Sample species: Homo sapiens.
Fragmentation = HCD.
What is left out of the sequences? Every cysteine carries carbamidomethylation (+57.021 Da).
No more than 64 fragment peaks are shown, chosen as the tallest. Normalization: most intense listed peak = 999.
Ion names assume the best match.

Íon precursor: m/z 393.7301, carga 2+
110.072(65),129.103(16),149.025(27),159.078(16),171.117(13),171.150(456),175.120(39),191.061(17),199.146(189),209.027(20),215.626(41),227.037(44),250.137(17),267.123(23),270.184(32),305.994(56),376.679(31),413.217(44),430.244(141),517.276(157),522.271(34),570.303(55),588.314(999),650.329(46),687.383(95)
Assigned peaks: y6 = 588.314, a2 = 171.150, b2 = 199.146, y5 = 517.276, y4 = 430.244, y7 = 687.383, y6-H2O = 570.303, y4-NH3 = 413.217, y4²⁺ = 215.626, y1 = 175.120, b3 = 270.184, y5-H2O²⁺ = 250.137, AS internal = 159.078
Ranking:
  VVASPASR 99%
Modified residues: none | Elemental formula: C33H59N11O11 | Monoisotopic mass: 785.4396 Da | Mass error: +7.7 ppm | Species: Homo sapiens | Order not shown by the fragments: P5-S7